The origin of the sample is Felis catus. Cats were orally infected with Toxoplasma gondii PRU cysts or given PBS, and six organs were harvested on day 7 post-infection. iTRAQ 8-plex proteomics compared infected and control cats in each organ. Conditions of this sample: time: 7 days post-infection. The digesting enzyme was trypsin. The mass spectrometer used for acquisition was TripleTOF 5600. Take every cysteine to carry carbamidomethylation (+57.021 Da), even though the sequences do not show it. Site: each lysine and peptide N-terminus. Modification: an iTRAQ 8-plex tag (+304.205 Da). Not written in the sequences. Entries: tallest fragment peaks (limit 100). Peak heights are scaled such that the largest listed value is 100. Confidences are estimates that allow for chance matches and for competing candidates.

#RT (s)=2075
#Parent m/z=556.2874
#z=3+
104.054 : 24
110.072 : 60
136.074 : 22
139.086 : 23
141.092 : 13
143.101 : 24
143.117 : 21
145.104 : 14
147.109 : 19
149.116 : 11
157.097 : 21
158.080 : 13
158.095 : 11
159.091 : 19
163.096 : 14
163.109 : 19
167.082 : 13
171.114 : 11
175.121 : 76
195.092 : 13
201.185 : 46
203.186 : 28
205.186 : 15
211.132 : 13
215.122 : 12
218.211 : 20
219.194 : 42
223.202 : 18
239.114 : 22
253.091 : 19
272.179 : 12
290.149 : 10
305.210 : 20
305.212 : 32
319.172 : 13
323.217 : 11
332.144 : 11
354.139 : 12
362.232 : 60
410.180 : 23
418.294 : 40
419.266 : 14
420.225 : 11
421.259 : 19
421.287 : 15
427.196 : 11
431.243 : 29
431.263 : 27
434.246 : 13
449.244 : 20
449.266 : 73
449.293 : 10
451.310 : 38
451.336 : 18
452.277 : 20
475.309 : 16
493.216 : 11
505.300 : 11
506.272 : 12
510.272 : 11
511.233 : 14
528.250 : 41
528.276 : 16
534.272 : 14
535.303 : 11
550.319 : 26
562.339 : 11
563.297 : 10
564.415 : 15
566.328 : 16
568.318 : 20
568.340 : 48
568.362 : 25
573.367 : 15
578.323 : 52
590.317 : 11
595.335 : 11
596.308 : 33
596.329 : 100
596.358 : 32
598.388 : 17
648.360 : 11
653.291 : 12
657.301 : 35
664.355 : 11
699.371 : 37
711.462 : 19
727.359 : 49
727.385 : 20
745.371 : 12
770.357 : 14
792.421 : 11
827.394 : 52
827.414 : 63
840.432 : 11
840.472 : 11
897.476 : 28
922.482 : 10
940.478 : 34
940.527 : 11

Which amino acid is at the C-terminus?
Arginine (R).

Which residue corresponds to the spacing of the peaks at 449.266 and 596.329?
gap=147.063; residue=phenylalanine (F); residue mass=147.068

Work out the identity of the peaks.
y1 = 175.12; y2 = 290.15; y3 = 427.20; y4 = 528.25; y5 = 657.30; y7 = 827.39; y8 = 940.48; b1 = 362.23; b2 = 449.27; b3 = 596.33; b4 = 727.39; b5 = 840.47; b6 = 897.48; y1-NH3 = 158.10; y3-NH3 = 410.18; y4-NH3 = 511.23; y8-H2O = 922.48; b2-H2O = 431.26; b3-H2O = 578.32; a3 = 568.34; int THD = 354.14; imm(M) = 104.05; imm(H) = 110.07; whole tag = 305.21

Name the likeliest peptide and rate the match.
GSFMLGLETHDR
How sure: 0.99

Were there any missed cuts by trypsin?
Zero.

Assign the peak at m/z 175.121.
That's y1 at m/z 175.121, in other words the last residue (R), charge 1+.

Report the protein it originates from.
MPN domain-containing protein (COPS5, A0ABI7WDK5), residues 283 to 294.